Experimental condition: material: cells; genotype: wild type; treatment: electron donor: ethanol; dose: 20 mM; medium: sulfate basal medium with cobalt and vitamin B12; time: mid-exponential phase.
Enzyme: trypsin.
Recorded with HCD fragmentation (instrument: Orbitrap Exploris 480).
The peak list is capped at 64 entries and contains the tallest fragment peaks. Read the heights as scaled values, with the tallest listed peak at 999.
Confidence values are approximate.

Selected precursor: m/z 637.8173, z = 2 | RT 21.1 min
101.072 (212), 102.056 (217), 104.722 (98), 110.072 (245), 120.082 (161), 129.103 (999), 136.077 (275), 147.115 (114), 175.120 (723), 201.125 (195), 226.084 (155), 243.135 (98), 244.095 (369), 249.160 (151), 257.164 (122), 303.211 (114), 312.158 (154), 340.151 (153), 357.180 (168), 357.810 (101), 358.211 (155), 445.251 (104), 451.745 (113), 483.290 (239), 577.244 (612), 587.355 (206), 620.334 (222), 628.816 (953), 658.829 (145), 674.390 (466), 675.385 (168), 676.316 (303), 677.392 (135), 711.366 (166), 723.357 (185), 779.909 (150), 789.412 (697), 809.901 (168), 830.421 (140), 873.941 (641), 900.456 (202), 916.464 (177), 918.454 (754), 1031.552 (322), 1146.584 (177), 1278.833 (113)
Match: QDIEDSAELVR
Posterior probability: 99%
Error: +3.9 ppm
Matched intensity: 48%
Backbone bonds with an ion: 7 of 10
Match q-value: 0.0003
From protein: Uncharacterized protein (C3Y92_08095, A0A4V0YQR2)
Position in protein: 41-51
Order not fixed by the main ion series: A7-V10
Fragment matches: y1 (175.12); y5 (587.36); y6 (674.39); y7 (789.41); y8 (918.45); y9 (1031.55); y10 (1146.58); b2 (244.10); b3 (357.18); y2-NH3 (257.16); y8-H2O (900.46); b2-H2O (226.08); b3-NH3 (340.15); a1 (101.07); precursor-H2O++ (628.82); internal IE (243.14); immonium E (102.06)